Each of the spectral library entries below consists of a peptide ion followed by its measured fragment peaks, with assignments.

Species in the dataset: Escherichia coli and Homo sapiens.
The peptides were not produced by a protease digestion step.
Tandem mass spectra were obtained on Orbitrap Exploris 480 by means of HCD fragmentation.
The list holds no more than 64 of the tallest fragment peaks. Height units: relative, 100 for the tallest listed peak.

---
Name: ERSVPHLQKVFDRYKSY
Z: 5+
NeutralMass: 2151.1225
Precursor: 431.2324
mass_to_charge: [110.07, 120.08, 129.10, 132.10, 136.08, 165.05, 169.13, 177.60, 182.08, 185.16, 197.13, 201.12, 203.07, 204.62, 213.63, 221.13, 222.63, 235.12, 240.13, 269.11, 316.15, 339.69, 345.19, 353.68, 355.17, 361.03, 373.18, 375.21, 382.90, 392.23, 422.23, 427.83, 428.03, 444.26, 446.27, 472.25, 474.26, 489.74, 493.52, 493.77, 498.02, 498.27, 517.78, 523.27, 528.62, 538.30, 539.27, 539.77, 545.34, 560.97, 561.30, 567.32, 569.31, 586.31, 603.33, 604.35, 658.44, 706.36, 707.38, 710.36, 723.89, 819.45, 831.40, 978.47]
rel: [30, 39, 66, 30, 100, 11, 11, 14, 21, 10, 15, 11, 16, 17, 28, 16, 11, 22, 10, 18, 12, 18, 10, 24, 11, 17, 37, 29, 13, 10, 10, 12, 16, 15, 41, 50, 19, 55, 10, 16, 35, 42, 11, 11, 26, 15, 16, 18, 65, 26, 30, 17, 10, 13, 18, 10, 24, 13, 9, 19, 11, 10, 10, 13]
ann: ["imm H", "imm F", null, null, "imm Y", null, "int. VP-CO", null, "y1", null, "int. VP", null, null, null, null, null, null, "int. PH", null, "y2", null, null, "a3", "b6 2+", "b3-H2O", null, "b3", null, null, "b10 3+", null, "parent-NH3 5+", "parent-NH3 5+ 13C", "a4", null, "b4", "b8 2+", "y7 2+", null, null, null, null, null, null, "y12 3+", "b9 2+", "y8 2+", null, null, "y13 3+", "y13 3+ 13C", null, "b5", null, null, null, null, "b6", null, null, "y11 2+", "b7", "y6", "y7"]
ID confidence: confident

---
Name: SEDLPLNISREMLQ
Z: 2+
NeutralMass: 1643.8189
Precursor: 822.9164
mass_to_charge: [110.07, 120.07, 120.08, 129.10, 130.05, 134.99, 136.08, 141.10, 145.10, 147.08, 155.08, 159.09, 169.10, 171.08, 173.09, 173.13, 183.15, 185.09, 185.17, 186.12, 189.09, 197.13, 199.11, 200.14, 201.12, 211.14, 215.14, 217.08, 225.12, 227.10, 231.10, 243.13, 245.08, 260.16, 267.18, 284.12, 285.19, 314.10, 325.19, 332.11, 398.28, 417.20, 438.28, 445.19, 542.23, 600.82, 676.35, 763.38, 810.45, 844.45, 876.46, 895.48, 941.49, 990.51, 1026.58, 1054.57, 1060.55, 1100.65, 1103.59, 1183.62, 1200.64, 1254.64, 1385.68, 1499.76]
rel: [31, 4, 21, 63, 15, 6, 20, 4, 4, 31, 7, 7, 4, 4, 5, 4, 19, 3, 4, 15, 14, 3, 7, 4, 11, 9, 4, 25, 4, 9, 4, 4, 4, 12, 5, 3, 7, 4, 10, 100, 3, 10, 4, 6, 4, 10, 5, 27, 6, 3, 12, 4, 8, 23, 3, 10, 3, 4, 10, 5, 66, 4, 6, 4]
ann: [null, null, null, null, "y1-NH3", null, null, null, null, "y1", null, null, null, null, null, "int. IS-CO", "int. LP-CO", null, null, null, "a2", null, null, null, "int. IS", "int. LP", null, "b2", null, null, null, "y2-NH3", "int. ED", "y2", null, null, null, "b3-H2O", "int. PLN", "b3", null, "a4", "int. LPLN", "b4", null, "y10 2+", "y5", "y6", null, null, "y7", null, null, "y8", null, null, null, null, "y9", "y10-NH3", "y10", "b11", "b12", null]
ID confidence: confident

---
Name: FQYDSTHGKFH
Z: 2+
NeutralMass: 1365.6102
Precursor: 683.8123
mass_to_charge: [110.07, 120.08, 121.28, 129.10, 136.08, 156.08, 165.10, 186.09, 233.11, 242.08, 244.01, 248.14, 259.11, 276.13, 285.13, 303.15, 323.18, 407.21, 431.24, 470.25, 488.26, 546.25, 576.24, 592.77, 601.27, 601.77, 604.23, 610.28, 625.32, 626.30, 640.31, 658.33, 661.25, 666.29, 674.80, 726.37, 755.35, 773.36, 789.35, 813.40, 851.36, 865.37, 879.36, 900.39, 910.42, 918.41, 928.43, 936.41, 954.43, 964.37, 966.41, 1007.37, 1029.45, 1047.47, 1064.48, 1073.48, 1091.49, 1108.42, 1136.42, 1183.56, 1193.54, 1202.53, 1211.55, 1229.55]
rel: [28, 100, 4, 11, 6, 75, 74, 4, 4, 7, 5, 5, 23, 68, 5, 19, 8, 4, 5, 4, 26, 17, 4, 4, 10, 25, 5, 6, 19, 10, 5, 4, 4, 11, 5, 10, 6, 6, 17, 26, 4, 4, 4, 4, 5, 14, 33, 18, 6, 4, 4, 8, 5, 5, 13, 8, 89, 6, 31, 4, 11, 6, 8, 4]
ann: ["imm H", "imm F", null, null, "imm Y", "y1", null, null, null, null, null, "a2", "b2-NH3", "b2", "y2-H2O", "y2", "int. HGK", null, "y3", "y4-H2O", "y4", "y9 2+", null, null, "y10-H2O 2+", "y10-NH3 2+", null, "y10 2+", "y5", null, null, null, null, null, "parent-H2O 2+", "y6", null, null, null, "y7", "a7", null, "b7", null, "y8-H2O", null, "y8", null, null, null, null, null, null, null, "b9", "y9-H2O", "y9", null, null, null, "b10-H2O", "y10-NH3", "b10", null]
ID confidence: confident

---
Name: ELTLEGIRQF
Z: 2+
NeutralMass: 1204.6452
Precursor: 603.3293
mass_to_charge: [110.07, 120.08, 129.07, 129.10, 132.10, 136.08, 141.07, 143.12, 157.13, 159.09, 166.09, 169.13, 170.12, 171.11, 173.13, 181.10, 182.08, 187.07, 187.14, 197.13, 199.11, 201.12, 215.14, 221.13, 225.12, 227.10, 239.10, 243.13, 276.13, 277.12, 280.17, 298.18, 300.15, 308.16, 326.17, 327.21, 344.18, 393.25, 411.26, 421.25, 433.22, 439.25, 450.25, 456.26, 473.28, 563.33, 584.32, 585.32, 620.35, 670.39, 731.38, 732.38, 738.41, 749.39, 758.40, 759.39, 798.45, 816.46, 862.48, 889.42, 894.50, 912.50, 945.52, 963.53]
rel: [16, 26, 4, 32, 3, 11, 2, 3, 4, 3, 5, 5, 2, 7, 2, 2, 3, 2, 30, 20, 5, 6, 85, 5, 12, 4, 2, 28, 4, 3, 3, 3, 4, 10, 30, 4, 15, 14, 6, 5, 5, 6, 17, 4, 2, 8, 3, 3, 88, 3, 11, 8, 2, 100, 2, 2, 3, 3, 49, 3, 3, 4, 4, 72]
ann: [null, "imm F", null, null, null, null, null, "int. GI-CO", null, null, "y1", null, null, "int. GI", null, null, null, "int. EG", null, null, null, null, "a2", null, "b2-H2O", null, null, "b2", "y2-H2O", "y2-NH3", null, null, "int. LEG", null, "b3-H2O", "int. GIR", "b3", null, null, null, "y3-NH3", "b4-H2O", "y3", "int. EGIR", null, "y4", null, null, "y5", null, "y6-H2O", null, null, "y6", null, null, null, null, "y7", null, "b8-H2O", null, "y8-H2O", "y8"]
ID confidence: confident